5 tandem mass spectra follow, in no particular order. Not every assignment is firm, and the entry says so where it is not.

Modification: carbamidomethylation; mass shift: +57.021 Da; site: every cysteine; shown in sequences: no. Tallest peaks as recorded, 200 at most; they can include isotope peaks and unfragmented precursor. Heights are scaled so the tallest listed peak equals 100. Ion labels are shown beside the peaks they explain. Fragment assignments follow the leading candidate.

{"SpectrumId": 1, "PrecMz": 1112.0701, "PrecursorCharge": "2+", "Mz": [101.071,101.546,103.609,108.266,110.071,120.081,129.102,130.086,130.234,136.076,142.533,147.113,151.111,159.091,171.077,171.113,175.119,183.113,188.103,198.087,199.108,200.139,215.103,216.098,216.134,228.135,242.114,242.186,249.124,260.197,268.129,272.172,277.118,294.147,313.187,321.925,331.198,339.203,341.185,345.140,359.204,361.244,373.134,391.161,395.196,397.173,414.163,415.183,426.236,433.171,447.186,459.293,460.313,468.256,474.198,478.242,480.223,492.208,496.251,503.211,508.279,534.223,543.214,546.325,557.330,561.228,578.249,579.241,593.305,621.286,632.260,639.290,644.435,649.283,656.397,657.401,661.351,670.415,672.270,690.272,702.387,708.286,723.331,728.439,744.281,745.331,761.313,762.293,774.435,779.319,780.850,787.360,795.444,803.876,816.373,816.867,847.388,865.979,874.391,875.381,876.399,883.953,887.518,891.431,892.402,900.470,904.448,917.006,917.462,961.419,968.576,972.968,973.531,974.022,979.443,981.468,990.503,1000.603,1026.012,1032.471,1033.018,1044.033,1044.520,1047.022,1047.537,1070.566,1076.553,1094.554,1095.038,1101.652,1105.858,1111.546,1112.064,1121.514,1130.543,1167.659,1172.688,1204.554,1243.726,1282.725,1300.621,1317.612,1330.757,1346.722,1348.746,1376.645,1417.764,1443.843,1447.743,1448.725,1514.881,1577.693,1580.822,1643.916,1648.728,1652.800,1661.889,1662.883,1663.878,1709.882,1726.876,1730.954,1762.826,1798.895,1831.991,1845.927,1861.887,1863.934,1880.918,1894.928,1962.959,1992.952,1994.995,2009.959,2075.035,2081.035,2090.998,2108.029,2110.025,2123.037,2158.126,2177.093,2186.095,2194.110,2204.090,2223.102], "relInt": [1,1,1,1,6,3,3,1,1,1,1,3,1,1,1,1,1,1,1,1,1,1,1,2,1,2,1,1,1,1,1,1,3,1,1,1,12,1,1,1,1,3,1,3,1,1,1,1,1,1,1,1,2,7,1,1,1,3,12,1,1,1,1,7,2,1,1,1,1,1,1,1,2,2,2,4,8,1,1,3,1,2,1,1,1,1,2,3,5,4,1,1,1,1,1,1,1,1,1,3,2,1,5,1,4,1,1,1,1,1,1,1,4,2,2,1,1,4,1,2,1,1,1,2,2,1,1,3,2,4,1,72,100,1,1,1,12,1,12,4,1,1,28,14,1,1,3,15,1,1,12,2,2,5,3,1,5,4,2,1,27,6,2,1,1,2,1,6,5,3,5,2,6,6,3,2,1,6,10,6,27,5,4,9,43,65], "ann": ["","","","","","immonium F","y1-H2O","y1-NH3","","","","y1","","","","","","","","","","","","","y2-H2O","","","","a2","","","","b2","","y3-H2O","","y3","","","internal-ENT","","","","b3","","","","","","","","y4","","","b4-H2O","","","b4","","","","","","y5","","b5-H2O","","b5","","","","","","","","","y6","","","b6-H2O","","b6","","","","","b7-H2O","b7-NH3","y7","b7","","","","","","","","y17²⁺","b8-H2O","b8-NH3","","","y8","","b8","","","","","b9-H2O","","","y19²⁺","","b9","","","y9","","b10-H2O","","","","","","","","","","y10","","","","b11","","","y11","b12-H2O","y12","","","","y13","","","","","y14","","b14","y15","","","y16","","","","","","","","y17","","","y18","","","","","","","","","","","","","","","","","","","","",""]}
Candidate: FENTSEALSAATLLIDSKPSK isolated at M+1 (strong, 90%)
PTMs: none
Bonds covered: 18 of 20
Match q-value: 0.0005
Order not shown by the fragments: F1-E2, P19-S20

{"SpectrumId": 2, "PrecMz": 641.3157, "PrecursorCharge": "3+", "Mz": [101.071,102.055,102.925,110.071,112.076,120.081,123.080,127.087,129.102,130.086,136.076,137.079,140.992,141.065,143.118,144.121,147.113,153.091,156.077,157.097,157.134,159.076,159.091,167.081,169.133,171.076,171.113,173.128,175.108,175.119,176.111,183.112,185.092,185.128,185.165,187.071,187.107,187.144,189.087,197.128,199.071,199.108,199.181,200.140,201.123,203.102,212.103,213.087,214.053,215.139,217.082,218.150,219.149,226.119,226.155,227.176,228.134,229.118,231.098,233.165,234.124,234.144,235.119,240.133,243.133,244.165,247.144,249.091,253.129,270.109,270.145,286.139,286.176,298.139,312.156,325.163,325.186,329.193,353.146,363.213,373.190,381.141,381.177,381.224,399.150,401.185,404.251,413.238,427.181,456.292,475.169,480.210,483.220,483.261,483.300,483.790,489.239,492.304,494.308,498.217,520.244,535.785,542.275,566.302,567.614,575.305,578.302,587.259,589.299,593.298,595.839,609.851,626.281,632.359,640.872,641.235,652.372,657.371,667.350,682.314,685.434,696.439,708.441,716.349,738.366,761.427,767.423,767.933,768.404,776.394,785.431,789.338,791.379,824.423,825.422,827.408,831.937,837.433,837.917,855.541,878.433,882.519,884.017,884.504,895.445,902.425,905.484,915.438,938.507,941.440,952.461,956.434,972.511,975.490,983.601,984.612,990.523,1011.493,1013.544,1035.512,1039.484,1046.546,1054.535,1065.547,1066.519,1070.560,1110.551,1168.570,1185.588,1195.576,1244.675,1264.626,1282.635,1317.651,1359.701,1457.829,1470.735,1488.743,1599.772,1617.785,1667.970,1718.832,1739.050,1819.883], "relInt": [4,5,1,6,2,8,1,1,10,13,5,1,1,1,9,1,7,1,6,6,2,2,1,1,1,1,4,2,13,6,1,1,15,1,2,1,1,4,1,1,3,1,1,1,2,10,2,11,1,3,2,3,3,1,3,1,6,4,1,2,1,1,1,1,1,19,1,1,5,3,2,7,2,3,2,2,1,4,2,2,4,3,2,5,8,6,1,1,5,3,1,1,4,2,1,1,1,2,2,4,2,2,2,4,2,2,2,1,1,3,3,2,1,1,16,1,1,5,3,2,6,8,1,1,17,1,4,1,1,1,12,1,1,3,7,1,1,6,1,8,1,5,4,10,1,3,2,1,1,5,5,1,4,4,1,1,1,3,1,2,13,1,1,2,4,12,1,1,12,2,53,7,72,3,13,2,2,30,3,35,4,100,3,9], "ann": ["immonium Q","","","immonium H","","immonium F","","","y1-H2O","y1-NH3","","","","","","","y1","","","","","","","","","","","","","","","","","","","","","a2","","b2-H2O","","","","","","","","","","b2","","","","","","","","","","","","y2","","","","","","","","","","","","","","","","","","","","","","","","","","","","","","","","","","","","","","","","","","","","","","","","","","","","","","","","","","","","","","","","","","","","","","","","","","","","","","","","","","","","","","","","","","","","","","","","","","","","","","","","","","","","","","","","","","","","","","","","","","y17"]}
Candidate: TIITGHDKASDTDQFGSK isolated at M+1 (moderate, 65%)

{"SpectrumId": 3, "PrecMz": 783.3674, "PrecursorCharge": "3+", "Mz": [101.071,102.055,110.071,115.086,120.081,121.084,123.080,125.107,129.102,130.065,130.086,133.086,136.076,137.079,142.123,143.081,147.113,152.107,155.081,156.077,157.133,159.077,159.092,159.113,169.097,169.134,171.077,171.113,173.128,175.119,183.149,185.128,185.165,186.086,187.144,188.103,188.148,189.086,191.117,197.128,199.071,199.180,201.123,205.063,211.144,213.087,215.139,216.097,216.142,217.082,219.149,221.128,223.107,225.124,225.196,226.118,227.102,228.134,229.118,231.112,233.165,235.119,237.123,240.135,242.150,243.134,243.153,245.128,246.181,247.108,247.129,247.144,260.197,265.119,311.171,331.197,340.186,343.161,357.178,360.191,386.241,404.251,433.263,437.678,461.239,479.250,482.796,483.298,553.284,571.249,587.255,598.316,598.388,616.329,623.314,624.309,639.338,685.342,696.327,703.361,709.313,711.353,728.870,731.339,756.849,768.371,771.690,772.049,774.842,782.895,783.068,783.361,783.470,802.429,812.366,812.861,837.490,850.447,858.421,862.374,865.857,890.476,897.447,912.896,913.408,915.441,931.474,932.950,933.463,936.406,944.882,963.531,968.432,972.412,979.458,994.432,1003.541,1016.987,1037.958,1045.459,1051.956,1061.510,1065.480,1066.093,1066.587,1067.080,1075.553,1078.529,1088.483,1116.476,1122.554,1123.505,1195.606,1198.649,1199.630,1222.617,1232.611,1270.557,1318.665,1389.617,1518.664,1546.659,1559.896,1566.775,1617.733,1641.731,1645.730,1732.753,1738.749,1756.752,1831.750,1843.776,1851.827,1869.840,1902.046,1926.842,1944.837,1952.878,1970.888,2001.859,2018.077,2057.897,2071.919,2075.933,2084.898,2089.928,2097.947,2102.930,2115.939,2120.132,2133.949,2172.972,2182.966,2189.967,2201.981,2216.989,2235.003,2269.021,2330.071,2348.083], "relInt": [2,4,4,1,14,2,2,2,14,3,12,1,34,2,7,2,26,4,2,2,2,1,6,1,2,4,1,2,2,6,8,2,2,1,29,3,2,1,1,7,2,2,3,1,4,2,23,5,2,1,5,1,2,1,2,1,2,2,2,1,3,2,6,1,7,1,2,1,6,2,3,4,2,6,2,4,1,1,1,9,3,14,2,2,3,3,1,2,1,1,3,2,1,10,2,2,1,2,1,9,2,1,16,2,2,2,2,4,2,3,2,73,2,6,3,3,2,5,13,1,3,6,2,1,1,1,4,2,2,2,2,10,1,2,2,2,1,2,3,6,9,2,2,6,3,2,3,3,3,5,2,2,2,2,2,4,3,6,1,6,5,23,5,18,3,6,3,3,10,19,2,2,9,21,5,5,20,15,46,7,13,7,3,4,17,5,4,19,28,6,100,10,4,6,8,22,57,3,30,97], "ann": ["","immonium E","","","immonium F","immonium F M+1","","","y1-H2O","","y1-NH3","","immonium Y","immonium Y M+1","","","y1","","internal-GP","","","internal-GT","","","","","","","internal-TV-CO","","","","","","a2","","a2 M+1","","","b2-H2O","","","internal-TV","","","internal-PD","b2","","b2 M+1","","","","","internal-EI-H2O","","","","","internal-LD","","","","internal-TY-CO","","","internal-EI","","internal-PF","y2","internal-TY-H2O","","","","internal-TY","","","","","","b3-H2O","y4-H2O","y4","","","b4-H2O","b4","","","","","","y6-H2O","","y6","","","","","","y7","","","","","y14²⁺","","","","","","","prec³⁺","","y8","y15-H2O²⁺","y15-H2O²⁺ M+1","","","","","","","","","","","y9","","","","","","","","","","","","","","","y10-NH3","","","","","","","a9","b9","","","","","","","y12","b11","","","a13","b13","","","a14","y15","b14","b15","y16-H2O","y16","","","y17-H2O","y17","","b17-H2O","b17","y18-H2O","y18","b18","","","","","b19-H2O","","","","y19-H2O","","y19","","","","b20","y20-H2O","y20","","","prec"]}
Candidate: LTYTLDEIEGPFEVSPDGTVK and a calcium ion in place of two protons (+37.947 Da), position not fixed by the fragments (strong, 90%)

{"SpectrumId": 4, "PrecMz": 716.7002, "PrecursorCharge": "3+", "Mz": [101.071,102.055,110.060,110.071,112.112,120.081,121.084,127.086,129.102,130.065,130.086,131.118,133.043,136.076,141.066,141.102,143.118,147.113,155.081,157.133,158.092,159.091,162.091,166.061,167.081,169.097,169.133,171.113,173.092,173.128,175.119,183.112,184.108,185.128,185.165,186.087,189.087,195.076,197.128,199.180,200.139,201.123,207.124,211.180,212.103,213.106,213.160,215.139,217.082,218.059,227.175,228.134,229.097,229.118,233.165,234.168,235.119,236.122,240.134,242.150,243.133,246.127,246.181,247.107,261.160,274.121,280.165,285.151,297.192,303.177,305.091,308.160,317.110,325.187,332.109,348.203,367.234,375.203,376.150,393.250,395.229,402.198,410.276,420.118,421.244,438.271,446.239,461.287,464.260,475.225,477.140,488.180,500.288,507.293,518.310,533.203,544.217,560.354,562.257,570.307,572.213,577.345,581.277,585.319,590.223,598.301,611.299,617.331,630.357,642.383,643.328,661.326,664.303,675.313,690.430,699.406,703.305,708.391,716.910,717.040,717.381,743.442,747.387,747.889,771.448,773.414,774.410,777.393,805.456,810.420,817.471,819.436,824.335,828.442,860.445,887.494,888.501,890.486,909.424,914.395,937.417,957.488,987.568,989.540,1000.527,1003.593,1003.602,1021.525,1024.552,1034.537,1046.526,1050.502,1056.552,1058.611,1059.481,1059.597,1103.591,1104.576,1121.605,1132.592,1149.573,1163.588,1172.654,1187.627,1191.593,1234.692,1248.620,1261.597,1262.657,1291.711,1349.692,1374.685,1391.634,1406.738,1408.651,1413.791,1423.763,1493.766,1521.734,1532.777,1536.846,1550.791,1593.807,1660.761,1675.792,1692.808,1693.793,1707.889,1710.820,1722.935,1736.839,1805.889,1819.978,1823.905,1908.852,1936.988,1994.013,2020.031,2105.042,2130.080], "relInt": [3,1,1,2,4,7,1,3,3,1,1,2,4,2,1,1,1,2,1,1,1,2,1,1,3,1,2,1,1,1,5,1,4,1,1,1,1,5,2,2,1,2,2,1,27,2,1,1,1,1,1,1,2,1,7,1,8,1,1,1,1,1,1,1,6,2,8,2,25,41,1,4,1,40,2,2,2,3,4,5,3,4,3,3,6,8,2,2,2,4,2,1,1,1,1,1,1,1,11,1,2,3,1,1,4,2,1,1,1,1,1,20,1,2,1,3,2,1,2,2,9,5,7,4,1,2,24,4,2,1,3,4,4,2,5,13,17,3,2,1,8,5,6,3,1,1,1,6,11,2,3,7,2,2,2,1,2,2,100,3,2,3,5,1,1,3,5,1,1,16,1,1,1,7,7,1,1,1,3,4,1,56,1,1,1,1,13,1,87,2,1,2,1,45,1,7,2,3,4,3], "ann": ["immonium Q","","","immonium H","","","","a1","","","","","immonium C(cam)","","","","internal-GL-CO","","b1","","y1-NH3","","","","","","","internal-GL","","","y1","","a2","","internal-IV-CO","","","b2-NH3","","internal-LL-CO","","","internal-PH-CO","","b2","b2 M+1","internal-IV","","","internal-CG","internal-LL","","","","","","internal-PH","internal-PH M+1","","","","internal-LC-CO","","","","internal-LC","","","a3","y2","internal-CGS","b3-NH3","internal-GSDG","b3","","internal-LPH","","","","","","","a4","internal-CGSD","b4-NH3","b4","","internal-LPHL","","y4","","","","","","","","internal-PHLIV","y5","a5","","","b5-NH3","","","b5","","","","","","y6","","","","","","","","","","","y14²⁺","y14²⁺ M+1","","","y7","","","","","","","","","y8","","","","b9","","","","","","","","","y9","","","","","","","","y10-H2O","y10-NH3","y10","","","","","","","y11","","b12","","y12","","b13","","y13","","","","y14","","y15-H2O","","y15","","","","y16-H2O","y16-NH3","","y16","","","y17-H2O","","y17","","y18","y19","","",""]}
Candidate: [+26.0157]-QGLLCGSDGLPHLIVSGDQR (strong, 90%)
PTMs: an acetaldehyde adduct on the N-terminus
Bonds covered: 18 of 19
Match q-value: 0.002
Order not shown by the fragments: G17-D18

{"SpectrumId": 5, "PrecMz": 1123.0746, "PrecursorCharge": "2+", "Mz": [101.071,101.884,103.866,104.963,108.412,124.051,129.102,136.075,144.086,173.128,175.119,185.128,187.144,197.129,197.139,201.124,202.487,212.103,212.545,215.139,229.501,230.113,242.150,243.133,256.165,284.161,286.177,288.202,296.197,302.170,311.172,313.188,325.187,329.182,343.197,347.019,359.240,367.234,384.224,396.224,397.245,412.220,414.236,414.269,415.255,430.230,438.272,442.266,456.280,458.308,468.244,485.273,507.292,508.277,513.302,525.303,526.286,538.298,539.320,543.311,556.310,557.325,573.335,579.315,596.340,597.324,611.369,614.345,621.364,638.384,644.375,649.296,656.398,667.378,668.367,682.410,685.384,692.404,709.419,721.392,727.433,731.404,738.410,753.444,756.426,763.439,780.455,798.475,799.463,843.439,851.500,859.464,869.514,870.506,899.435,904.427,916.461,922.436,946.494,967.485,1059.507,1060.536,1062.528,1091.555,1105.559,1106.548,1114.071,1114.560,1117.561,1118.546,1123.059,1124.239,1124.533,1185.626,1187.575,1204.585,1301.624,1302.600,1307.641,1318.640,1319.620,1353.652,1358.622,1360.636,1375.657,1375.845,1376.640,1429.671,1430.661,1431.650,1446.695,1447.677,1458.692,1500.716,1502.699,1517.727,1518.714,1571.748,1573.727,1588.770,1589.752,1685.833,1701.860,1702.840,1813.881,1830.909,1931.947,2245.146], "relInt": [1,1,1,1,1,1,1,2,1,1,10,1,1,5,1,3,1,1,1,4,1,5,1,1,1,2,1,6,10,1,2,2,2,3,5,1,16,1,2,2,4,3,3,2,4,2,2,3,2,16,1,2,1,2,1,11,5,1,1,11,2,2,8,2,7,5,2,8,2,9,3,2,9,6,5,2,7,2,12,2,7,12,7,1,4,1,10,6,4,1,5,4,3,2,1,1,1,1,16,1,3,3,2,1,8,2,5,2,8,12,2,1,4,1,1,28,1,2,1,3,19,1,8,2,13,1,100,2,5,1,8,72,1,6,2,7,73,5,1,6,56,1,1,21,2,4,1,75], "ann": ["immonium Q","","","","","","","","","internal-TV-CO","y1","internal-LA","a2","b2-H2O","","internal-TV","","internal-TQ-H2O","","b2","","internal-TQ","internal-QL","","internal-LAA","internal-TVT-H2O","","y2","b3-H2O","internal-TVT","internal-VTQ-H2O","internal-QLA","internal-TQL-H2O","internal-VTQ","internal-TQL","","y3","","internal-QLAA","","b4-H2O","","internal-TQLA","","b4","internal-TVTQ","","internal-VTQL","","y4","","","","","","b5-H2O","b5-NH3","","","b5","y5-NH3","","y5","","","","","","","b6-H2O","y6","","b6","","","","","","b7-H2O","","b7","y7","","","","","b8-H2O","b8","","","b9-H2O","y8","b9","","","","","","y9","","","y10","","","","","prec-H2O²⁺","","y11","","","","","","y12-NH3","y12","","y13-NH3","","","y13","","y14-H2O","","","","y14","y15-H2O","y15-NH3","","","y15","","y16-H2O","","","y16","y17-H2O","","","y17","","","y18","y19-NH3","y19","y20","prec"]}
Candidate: ITVTQLAAAGN[+0.9840]SGNSQSADVALR (very strong, 98%)
PTMs: deamidation on N11
Bonds covered: 21 of 22
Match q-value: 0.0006
From protein: UBP1-associated protein 2C-like (LOC107811627, A0A1S4BTE1)
Order not shown by the fragments: I1-T2

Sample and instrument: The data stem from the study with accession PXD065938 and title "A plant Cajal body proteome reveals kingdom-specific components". The sample analysed here came from Nicotiana benthamiana. The proteins were cleaved with trypsin. Where isotope peaks gave a fragment's charge, it was converted to its singly charged m/z.